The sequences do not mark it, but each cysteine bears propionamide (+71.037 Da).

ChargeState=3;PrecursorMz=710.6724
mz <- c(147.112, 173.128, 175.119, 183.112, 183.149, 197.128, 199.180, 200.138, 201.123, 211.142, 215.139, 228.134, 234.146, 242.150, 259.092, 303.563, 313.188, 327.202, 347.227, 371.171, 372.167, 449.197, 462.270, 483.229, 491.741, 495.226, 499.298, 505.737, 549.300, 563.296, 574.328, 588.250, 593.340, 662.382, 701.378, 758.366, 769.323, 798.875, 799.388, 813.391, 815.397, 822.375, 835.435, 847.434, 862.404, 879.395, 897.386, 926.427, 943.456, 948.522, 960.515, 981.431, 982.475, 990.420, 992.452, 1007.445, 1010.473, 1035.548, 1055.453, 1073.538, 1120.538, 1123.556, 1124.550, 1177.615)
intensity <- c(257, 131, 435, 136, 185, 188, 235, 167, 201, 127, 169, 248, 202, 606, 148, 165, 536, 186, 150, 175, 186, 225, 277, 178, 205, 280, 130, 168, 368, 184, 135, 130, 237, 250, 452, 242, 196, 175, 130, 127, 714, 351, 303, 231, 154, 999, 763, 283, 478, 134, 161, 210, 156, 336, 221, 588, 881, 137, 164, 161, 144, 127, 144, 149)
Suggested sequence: SFHSFYQLLQGGSDQM(+15.99)LR
Confidence: 99%
PTMs: oxidation on M16
Chemical formula: C94H140N26O29S
Calculated mass: 2129.0000 Da
Bond coverage: 9 of 17
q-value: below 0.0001
From protein: Unconventional myosin-Id (MYO1D, Q17R14)
Position in protein: 200-217
Protein's organism: Bos taurus
Peak assignments: 175.119 [y1 +R], 563.296 [y4 +QM(+15.99)L], 822.375 [y7 +GSD], 879.395 [y8 +G], 1007.445 [y9 +Q], 1120.538 [y10 +L], 372.167 [b3 +SFH], 769.323 [b6 +SFY], 897.386 [b7 +Q], 449.197 [b7++], 1010.473 [b8 +L], 505.737 [b8++], 1123.556 [b9 +L], 499.298 [y4-CH4SO], 815.397 [y8-CH4SO], 943.456 [y9-CH4SO], 990.420 [y9-NH3], 495.226 [y9-H2O++], 588.250 [b5-H2O], 992.452 [b8-H2O], 982.475 [a8], 1124.550 [b9 13C]
Likely also present: AAVAIPNRPPDAVLTDTTSLNQAALYR (4+), giving 242.150 [b3], 313.188 [b4], 593.340 [y5], 835.435 [y7], 948.522 [y8]

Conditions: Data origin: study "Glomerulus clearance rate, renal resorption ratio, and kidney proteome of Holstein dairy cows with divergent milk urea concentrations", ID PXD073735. Species sampled: Bos taurus. Experimental condition: strain: German Holstein; material: kidney cortex and medulla; medium: total mixed ration, 15% crude protein. Peptides were produced with trypsin as the protease. Spectra from Q Exactive HF.